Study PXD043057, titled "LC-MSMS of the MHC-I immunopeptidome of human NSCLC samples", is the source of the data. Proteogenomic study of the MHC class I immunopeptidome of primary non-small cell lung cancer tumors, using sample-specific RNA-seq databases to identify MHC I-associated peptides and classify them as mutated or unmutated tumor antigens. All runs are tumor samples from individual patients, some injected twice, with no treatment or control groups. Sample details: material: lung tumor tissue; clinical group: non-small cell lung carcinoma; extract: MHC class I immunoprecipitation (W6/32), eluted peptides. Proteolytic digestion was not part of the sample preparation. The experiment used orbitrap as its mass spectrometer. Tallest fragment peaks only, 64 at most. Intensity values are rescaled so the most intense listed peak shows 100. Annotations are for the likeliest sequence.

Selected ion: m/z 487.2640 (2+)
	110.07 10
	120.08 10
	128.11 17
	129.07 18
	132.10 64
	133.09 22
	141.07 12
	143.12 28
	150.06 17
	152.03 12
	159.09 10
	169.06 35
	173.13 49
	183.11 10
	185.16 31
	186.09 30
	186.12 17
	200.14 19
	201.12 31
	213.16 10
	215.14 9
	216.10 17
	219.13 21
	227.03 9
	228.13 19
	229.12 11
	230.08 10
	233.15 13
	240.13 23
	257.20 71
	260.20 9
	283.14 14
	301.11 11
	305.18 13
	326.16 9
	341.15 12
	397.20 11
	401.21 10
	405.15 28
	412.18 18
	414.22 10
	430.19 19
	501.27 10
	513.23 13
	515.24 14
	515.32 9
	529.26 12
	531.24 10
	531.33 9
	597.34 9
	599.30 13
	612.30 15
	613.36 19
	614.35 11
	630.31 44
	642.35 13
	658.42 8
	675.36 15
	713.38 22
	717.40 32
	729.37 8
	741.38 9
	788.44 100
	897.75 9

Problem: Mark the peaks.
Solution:
ion	m/z
y1	132.10
y2	233.15
y5	531.33
y6	717.40
y7	788.44
b2	186.09
b5	599.30
b7	741.38
y2-H2O	215.14
b2-NH3	169.06
a7	713.38
int. AWR	414.22
imm. W	159.09

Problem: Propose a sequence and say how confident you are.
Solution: GQAWRAATL (confidence 0.99)

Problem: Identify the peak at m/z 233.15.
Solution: The peak at m/z 233.15 is the ion y2, which here means the last 2 residues (TL), charge 1+.